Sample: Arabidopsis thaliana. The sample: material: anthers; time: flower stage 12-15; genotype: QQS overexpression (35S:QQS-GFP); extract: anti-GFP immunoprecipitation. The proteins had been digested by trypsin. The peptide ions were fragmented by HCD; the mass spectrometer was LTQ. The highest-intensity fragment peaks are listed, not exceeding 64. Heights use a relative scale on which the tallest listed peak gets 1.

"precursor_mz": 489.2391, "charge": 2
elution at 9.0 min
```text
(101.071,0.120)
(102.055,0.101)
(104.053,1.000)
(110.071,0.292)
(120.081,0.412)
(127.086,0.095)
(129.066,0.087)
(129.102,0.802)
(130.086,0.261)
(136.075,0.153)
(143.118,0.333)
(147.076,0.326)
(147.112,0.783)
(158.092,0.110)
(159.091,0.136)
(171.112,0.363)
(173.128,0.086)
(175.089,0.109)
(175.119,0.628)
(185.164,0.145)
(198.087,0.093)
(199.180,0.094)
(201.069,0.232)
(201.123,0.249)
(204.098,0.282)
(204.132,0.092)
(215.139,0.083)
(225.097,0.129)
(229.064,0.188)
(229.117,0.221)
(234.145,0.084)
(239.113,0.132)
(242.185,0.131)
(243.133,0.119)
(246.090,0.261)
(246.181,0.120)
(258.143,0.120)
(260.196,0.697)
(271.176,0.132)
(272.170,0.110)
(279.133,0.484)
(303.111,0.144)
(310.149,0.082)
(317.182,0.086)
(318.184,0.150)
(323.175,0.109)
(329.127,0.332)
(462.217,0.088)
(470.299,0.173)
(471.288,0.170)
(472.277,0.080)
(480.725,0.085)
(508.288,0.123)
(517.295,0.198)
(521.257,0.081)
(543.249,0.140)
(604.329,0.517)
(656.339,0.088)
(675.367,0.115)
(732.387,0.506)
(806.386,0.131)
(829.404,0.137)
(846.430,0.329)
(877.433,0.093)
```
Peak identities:
  147.11 y1 +K
  260.20 y2 +L
  517.30 y5 +GAE
  604.33 y6 +S
  675.37 y7 +A
  732.39 y8 +G
  846.43 y9 +N
  246.09 b2 +MN
  303.11 b3 +G
  129.10 y1-H2O
  130.09 y1-NH3
  242.19 y2-H2O
  829.40 y9-NH3
  229.06 b2-NH3
  480.73 precursor-NH3^2
  102.06 imm E
  104.05 imm M
What it could be: {"MNGASGAELK": 0.99}
Modifications: none
Chemical formula: C39H68N12O15S
Monoisotopic mass: 976.4648 Da
Intensity explained: 44%
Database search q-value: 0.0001
Neutral mass: 976.464 Da